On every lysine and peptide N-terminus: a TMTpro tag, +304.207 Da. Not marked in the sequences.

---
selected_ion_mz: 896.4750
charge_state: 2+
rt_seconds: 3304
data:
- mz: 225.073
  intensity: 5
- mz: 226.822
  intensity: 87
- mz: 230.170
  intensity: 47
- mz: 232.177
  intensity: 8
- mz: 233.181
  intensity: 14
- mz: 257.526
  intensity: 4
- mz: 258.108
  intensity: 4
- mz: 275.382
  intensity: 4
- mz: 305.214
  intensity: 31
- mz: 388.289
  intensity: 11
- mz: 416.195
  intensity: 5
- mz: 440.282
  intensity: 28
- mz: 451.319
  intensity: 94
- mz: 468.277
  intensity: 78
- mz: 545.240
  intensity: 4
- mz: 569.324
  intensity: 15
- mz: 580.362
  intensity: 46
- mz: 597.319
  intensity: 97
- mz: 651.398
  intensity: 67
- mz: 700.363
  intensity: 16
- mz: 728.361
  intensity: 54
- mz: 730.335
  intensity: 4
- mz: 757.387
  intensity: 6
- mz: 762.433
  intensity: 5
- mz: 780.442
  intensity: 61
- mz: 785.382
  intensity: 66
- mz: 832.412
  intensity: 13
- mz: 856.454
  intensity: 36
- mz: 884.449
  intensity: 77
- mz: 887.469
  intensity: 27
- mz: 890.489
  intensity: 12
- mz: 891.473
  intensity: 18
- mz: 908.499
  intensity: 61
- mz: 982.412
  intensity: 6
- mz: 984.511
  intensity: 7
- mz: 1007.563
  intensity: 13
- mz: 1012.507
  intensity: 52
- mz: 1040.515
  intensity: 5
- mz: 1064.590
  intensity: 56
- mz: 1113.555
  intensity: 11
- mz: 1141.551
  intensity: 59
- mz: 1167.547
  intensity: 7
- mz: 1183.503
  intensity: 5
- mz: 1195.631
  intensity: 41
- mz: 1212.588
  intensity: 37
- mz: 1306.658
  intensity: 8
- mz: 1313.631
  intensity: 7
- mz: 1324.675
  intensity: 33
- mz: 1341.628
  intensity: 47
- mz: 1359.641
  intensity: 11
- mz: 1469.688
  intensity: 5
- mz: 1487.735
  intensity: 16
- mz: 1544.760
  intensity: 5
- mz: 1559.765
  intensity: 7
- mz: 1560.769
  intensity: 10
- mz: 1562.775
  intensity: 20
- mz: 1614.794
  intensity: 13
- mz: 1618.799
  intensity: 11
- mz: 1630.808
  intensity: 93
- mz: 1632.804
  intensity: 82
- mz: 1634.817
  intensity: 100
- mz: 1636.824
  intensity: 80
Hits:
1. YEMGVQEAEK (high)
Modified residues: only the fixed ones
Formula: C66[13C]14H128N14[15N]4O25S
Error: -0.9 ppm
Explained intensity: 65%
Backbone bonds with an ion: 9 of 9
Source protein: peptidylprolyl isomerase (ppiD, Q6MRQ5)
Protein positions: 64-73
Measured neutral mass: 1790.935 Da
Order not fixed by the main ion series: none
Peak identities: 597.319 [b2+], 451.319 [y1+], 468.277 [b1+], 884.449 [b5+], 651.398 [y3+], 785.382 [b4+], 780.442 [y4+], 908.499 [y5+], 1141.551 [b7+], 1064.590 [y7+], 728.361 [b3+], 1012.507 [b6+], 1341.628 [b9+], 580.362 [y2+], 1195.631 [y8+], 1212.588 [b8+], 856.454 [a5+], 1324.675 [y9+], 305.214 [tag ion], 440.282 [a1+], 887.469 [p-H2O++], 891.473 [y5-NH3+], 700.363 [a3+], 569.324 [a2+], 1007.563 [y6+], 890.489 [y5-H2O+], 1113.555 [a7+], 1306.658 [y9-H2O+], 984.511 [a6+], 1313.631 [a9+], 757.387 [a4+], 762.433 [y4-H2O+], 416.195 [int MGVQ], 258.108 [int QE]

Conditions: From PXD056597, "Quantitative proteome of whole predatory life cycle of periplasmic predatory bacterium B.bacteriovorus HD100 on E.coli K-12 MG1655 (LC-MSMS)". The sample comes from Bdellovibrio bacteriovorus HD100. The sample: strain: HD100 and K-12 MG1655; material: cell pellet; genotype: wild type; medium: Ca/HEPES buffer. The protease used was trypsin. The spectra were recorded on Orbitrap Fusion Lumos.